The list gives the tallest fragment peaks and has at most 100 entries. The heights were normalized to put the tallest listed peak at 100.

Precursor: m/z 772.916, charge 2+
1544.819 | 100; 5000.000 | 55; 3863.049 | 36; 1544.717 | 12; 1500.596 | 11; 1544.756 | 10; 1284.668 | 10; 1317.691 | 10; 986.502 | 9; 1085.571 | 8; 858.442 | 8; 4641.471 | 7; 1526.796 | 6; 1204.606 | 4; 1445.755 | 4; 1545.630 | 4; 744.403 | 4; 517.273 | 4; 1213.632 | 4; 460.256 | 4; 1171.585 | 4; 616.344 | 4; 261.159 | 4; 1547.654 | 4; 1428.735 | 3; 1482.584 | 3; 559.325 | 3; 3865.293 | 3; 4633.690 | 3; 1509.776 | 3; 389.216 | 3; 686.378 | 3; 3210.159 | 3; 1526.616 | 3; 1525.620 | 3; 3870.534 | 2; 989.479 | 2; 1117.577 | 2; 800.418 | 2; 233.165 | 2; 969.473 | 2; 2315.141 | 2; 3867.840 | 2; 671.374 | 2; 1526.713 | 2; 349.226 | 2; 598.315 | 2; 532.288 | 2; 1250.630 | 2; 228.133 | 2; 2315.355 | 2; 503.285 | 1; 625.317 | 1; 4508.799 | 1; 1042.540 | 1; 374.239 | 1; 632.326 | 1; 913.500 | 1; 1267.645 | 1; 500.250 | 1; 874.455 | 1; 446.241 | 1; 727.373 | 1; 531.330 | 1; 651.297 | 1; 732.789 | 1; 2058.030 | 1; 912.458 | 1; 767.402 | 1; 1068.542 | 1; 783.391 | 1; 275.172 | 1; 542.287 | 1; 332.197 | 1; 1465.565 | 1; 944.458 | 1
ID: FIAQVQNQVQNAGK
Confidence in the match: 99%
PTMs: none
Theoretical neutral mass: 1543.8107 Da
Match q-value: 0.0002
Neutral mass: 1543.817 Da
Residues the ladder does not order: F1-I2, A12-K14
Labelled peaks: parent = 1544.82, y12 = 1284.67, y9 = 986.50, y10 = 1085.57, y8 = 858.44, y7 = 744.40, y5 = 517.27, y11 = 1213.63, b4 = 460.26, y6 = 616.34, b2 = 261.16, b5 = 559.33, y4 = 389.22, a2 = 233.17, y9-NH3 = 969.47, y12-NH3 = 1267.65, y5-NH3 = 500.25, y7-NH3 = 727.37, a5 = 531.33, b8-NH3 = 912.46, y10-NH3 = 1068.54, y3 = 275.17, b3 = 332.20

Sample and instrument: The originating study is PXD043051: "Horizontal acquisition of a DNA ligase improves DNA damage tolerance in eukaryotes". Sample origin: Adineta vaga. Conditions of this sample: material: whole animal soluble protein extract. enzyme=trypsin. Measured on timsTOF Pro.